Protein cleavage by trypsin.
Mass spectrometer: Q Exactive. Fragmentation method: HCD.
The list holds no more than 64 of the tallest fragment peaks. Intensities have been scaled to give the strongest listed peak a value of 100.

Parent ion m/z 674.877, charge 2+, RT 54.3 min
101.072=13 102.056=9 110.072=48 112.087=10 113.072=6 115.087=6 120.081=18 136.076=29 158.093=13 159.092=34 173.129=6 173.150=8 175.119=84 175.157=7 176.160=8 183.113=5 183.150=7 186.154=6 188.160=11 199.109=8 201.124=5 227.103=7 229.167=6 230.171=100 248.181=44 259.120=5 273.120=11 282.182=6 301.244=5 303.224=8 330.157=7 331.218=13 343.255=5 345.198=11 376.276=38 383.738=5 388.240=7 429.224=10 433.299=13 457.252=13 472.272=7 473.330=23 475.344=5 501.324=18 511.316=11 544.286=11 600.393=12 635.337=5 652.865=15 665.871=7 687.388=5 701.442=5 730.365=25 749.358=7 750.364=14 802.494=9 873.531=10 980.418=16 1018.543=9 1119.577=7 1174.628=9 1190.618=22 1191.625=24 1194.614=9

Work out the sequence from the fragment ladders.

The precursor at m/z 674.877, charge 2+, has a neutral mass of 1347.739 Da.

y series read C-terminus first; origin at water plus a proton (19.018):
y1 175.119: +156.101 = R
y? 749.358: +574.239 = a stretch of undetermined residues
y? 1018.543: +269.185 = a gap, perhaps L/I + R
From the last y ion up to MH+: 330.20 = T with the terminal +229.16

b ladder, starting at 1.007 for a proton, read from the N-terminus:
b1 331.218: +330.211 = T with the terminal +229.16
b2 388.240: +57.022 = G
b3 501.324: +113.084 = L/I
b4 600.393: +99.069 = V
b5 701.442: +101.049 = T
b6 802.494: +101.052 = T
b7 873.531: +71.037 = A
b9 1174.628: +301.097 = a gap, perhaps D + W
Gap between the last b ion and the whole peptide (MH+, less water): 156.11 = R

Combined: [TMT6plex]-TGLVTTA[301.097]R. These steps give only the mass of each gap. Read L as L or I.

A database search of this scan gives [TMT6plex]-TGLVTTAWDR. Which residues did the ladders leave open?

301.097 Da is WD, whose residues add up to 301.106.
Calculated mass 1347.735 Da; observed 1347.739 Da.

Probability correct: 99%
Assignments: 230.171 is tag ion | 175.119 is y1 | 159.092 is imm W | 473.330 is a3 | 501.324 is b3 | 331.218 is b1 | 158.093 is y1-NH3 | 600.393 is b4 | 273.120 is y2-NH3 | 112.087 is imm R-NH3 | 873.531 is b7 | 802.494 is b6 | 1018.543 is y9 | 1174.628 is b9 | 303.224 is a1 | 665.871 is precursor-H2O++ | 749.358 is y6 | 388.240 is b2 | 701.442 is b5